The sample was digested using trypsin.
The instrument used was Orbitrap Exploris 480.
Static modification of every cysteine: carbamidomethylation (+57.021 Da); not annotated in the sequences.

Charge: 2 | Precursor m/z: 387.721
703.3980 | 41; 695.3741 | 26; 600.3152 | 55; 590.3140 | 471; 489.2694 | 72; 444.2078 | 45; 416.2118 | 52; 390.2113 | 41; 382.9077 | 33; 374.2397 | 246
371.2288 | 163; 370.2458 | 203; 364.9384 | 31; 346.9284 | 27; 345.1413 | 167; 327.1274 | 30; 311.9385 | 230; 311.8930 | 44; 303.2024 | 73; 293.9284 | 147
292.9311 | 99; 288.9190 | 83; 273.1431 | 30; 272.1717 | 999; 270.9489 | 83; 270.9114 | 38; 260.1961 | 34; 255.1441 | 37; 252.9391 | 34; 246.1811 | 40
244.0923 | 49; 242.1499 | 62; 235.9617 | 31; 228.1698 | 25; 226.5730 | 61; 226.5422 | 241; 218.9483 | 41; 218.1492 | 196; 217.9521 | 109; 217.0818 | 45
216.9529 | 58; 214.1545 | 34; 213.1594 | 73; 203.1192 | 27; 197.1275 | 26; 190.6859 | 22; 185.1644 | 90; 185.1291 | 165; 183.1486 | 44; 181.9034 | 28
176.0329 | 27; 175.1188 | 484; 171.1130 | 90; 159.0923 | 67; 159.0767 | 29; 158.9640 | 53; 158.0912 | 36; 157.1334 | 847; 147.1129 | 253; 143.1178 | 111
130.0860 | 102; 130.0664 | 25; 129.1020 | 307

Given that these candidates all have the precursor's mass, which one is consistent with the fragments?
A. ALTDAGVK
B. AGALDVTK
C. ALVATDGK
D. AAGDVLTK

A, namely ALTDAGVK. How many b and y ions match? 8 for A, 2 for B, 4 for C and 2 for D.

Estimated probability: 0.99
Fragment matches: 129.1020 = y1-H2O+ | 130.0860 = y1-NH3+ | 147.1129 = y1+ | 157.1334 = a2+ | 185.1291 = b2+ | 228.1698 = y2-H2O+ | 244.0923 = int. DAG | 246.1811 = y2+ | 303.2024 = y3+ | 345.1413 = int. TDAG | 374.2397 = y4+ | 489.2694 = y5+ | 590.3140 = y6+ | 703.3980 = y7+